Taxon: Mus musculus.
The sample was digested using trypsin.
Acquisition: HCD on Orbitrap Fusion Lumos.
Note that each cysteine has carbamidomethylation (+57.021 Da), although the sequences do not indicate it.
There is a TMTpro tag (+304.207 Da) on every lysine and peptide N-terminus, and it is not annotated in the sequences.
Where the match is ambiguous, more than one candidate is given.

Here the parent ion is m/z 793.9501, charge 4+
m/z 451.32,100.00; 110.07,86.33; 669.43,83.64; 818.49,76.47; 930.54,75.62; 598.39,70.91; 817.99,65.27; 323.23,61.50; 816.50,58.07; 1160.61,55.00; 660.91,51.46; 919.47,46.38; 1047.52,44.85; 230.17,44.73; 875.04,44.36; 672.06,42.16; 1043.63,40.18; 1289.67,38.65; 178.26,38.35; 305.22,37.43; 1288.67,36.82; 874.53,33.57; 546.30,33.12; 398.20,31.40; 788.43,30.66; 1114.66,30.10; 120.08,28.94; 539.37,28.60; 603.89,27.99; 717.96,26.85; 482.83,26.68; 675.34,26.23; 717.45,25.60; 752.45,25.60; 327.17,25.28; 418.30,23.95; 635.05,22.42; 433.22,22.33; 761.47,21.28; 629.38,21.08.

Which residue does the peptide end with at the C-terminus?
R, arginine.

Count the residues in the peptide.
Peptide length = 22 residues.

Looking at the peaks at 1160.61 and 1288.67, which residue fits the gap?
The gap amounts to 128.06; the matching residue is glutamine (Q) at residue mass 128.06.

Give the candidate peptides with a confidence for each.
INKIENISNLHQLQMLELGSNR, probability 99%

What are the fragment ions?
110.07: Imm-H
305.22: whole tag
418.30: b1
433.22: y4
482.83: b3^2
539.37: b4^2
546.30: y5
603.89: b5^2
660.91: b6^2
675.34: y6
717.45: b7^2
717.96: b7^2 M+1
752.45: b8-17^2
788.43: y7
817.99: b9^2
818.49: b9^2 M+1
874.53: b10^2
875.04: b10^2 M+1
919.47: y8
1047.52: y9
1160.61: y10
1288.67: y11
1289.67: y11 M+1